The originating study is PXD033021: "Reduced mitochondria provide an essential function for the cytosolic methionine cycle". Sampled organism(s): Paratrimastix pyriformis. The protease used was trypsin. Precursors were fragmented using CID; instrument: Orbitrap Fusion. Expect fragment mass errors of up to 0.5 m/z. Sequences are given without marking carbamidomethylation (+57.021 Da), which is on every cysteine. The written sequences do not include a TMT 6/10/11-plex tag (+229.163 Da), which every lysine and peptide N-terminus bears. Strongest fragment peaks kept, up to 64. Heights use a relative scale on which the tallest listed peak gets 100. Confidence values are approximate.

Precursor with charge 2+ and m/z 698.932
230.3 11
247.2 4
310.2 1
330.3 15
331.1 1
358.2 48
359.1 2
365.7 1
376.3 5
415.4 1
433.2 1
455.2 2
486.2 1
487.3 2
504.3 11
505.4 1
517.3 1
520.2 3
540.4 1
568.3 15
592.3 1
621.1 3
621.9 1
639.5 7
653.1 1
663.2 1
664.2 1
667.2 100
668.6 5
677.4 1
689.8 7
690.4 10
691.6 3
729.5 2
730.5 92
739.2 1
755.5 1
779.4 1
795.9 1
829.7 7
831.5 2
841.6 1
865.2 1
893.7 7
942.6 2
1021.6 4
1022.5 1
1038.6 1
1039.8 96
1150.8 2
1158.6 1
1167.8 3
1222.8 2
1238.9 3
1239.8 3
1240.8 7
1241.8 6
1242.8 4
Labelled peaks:
376.3: y1
504.3: y2
730.5: y4
829.7: y5
1039.8: y7
358.2: b1
568.3: b3
667.2: b4
893.7: b6
330.3: a1
639.5: a4
359.1: b1 M+1
505.4: y2 M+1
Best match: QPLVPEQK (high)
Share of listed intensity explained: 78%; Source protein: RanBD1 domain-containing protein (PAPYR_7773, A0ABQ8UEI1); Position in protein: 305-312; Measured neutral mass: 1395.849 Da; Order not fixed by the main ion series: P2-L3, P5-E6